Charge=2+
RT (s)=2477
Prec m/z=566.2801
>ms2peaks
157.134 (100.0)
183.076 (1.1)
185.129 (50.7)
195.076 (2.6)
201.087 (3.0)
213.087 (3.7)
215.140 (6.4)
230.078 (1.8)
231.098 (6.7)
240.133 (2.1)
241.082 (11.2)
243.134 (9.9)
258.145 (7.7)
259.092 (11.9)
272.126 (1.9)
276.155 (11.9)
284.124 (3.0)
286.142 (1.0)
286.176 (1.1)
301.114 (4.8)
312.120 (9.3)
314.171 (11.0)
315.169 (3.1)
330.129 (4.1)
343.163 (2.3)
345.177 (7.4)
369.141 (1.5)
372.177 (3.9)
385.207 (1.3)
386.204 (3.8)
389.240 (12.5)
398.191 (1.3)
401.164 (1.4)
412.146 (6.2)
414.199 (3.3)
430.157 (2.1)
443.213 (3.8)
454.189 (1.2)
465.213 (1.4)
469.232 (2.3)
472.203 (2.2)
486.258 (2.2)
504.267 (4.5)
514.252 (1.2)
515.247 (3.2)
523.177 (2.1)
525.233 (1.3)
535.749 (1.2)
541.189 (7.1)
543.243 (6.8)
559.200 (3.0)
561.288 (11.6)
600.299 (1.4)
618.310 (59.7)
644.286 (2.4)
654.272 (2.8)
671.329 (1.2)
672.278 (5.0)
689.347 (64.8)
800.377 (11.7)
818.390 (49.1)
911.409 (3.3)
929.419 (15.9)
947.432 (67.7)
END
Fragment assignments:
* 276.155 = y2
* 389.240 = y3
* 504.267 = y4
* 561.288 = y5
* 618.310 = y6
* 689.347 = y7
* 345.177 = y7²⁺
* 818.390 = y8
* 947.432 = y9
* 185.129 = b2
* 314.171 = b3
* 443.213 = b4
* 514.252 = b5
* 258.145 = y2-H2O
* 486.258 = y4-H2O
* 600.299 = y6-H2O
* 800.377 = y8-H2O
* 929.419 = y9-H2O
* 465.213 = y9-H2O²⁺
* 157.134 = a2
* 286.176 = a3
* 183.076 = internal-EA-H2O
* 201.087 = internal-EA
* 215.140 = internal-LE-CO
* 230.078 = internal-GGD
* 231.098 = internal-EE-CO
* 241.082 = internal-EE-H2O
* 243.134 = internal-LE
* 259.092 = internal-EE
* 286.142 = internal-GDI
* 301.114 = internal-AGGD
* 312.120 = internal-EEA-H2O
* 330.129 = internal-EEA
* 343.163 = internal-GGDI
* 372.177 = internal-LEE
Ranking:
* ALEEAGGDIEK: almost certain
Mods: none; Formula: C47H78N12O20; Intensity explained: 87%; Cleavages seen: 8 of 10; Observed mass: 1130.546 Da; Order not fixed by the main ion series: A1-L2, E10-K11

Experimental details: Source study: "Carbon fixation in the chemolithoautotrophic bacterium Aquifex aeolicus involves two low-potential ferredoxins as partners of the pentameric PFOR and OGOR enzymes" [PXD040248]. Species: Aquifex aeolicus. Experimental condition: strain: VF5; material: cells; medium: SME mineral medium with thiosulfate under H2/CO2; time: late exponential phase; extract: total protein extract (5% SDS), S-Trap digestion. The digest was prepared with trypsin. Fragmentation: HCD; instrument: Q Exactive.